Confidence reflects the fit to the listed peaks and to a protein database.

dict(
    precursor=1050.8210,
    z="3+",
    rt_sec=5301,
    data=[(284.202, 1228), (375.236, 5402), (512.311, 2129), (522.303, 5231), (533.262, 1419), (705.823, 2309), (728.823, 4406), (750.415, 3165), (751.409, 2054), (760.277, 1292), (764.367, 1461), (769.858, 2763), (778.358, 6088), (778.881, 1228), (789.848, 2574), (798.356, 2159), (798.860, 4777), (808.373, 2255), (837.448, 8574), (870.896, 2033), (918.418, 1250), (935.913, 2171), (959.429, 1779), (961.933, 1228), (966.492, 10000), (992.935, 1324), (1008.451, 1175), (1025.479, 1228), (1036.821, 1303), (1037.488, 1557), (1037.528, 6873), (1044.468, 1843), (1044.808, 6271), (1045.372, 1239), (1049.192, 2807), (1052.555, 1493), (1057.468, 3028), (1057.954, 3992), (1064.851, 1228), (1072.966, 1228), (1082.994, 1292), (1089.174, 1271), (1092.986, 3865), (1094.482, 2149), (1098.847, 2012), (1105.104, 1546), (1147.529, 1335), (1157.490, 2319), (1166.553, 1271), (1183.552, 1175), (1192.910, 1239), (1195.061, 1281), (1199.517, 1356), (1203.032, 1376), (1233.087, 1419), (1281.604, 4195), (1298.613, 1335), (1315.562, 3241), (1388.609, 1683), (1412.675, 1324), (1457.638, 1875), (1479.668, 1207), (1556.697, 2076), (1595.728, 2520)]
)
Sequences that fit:
#1 ALVLDC(+71.04)HYPEDEVGQEDEAESDIFSIR [almost certain]
Modifications: propionamide on C6; Molecular formula: C135H204N34O51S; Theoretical neutral mass: 3149.4135 Da; Matched intensity: 60%; Cleavages seen: 15 of 26; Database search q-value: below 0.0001; Organism: Homo sapiens; Observed mass: 3149.441 Da; Stretches of unproven order: A1-V3, L4-D5, C6-Y8, P9-E12, D22-I23, S25-R27
Peak annotations: 284.202 [b3]; 375.236 [y3]; 512.311 [b5]; 522.303 [y4]; 533.262 [b9-H2O++]; 705.823 [y12++]; 728.823 [b12++]; 750.415 [y6]; 769.858 [y13++]; 778.358 [b13++]; 789.848 [y14-NH3++]; 798.356 [y14++]; 837.448 [y7]; 870.896 [b15++]; 966.492 [y8]; 992.935 [b17++]; 1037.528 [y9]; 1044.808 [precursor-H2O+++]; 1057.468 [b18++]; 1082.994 [y19++]; 1092.986 [b19++]; 1157.490 [b20++]; 1166.553 [y10]; 1281.604 [y11]; 1388.609 [b24++]; 1479.668 [b26-H2O++]; 1595.728 [y14]

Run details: This one is from Homo sapiens. Sample details: material: cerebral cortex; clinical group: Alzheimer disease; extract: sarkosyl-insoluble fraction. Enzyme used for proteolysis: trypsin. Recorded on timsTOF Pro.